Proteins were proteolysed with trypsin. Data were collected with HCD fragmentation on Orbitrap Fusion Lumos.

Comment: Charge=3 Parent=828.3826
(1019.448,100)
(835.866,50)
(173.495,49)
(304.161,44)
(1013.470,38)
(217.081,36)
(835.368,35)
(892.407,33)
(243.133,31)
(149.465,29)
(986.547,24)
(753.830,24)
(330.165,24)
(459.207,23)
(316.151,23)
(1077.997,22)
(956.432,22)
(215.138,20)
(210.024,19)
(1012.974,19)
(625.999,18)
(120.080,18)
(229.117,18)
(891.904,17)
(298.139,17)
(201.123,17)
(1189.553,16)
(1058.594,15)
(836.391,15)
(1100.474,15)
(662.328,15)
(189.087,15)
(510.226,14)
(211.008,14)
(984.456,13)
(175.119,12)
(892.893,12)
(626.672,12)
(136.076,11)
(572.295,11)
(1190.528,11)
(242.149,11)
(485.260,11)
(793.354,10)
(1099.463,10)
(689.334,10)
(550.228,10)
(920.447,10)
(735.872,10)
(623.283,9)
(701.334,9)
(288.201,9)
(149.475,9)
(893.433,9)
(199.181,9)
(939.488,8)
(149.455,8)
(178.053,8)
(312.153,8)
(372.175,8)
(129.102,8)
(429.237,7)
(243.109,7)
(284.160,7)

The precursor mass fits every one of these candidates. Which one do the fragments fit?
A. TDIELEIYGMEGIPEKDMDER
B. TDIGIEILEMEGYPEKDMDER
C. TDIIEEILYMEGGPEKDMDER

It's A: TDIELEIYGMEGIPEKDMDER. b and y ions matched: 17 for A, 8 for B and 13 for C.

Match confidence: confident
Fragment annotation: Imm-Y at 136.076 | y1 at 175.119 | a2 at 189.087 | b2 at 217.081 | y2 at 304.161 | b3-H2O at 312.153 | b3 at 330.165 | int(ELE) at 372.175 | b4 at 459.207 | int(IELE) at 485.260 | y8^2 at 510.226 | y4 at 550.228 | b5 at 572.295 | b6 at 701.334 | y13^2 at 753.830 | y6 at 793.354 | y14^2 at 835.368 | y14^2 iso1 at 835.866 | y15^2 at 891.904 | y15^2 iso1 at 892.407 | y16^2 at 956.432 | y17^2 at 1012.974 | y17^2 iso1 at 1013.470 | y8 at 1019.448 | y10 at 1189.553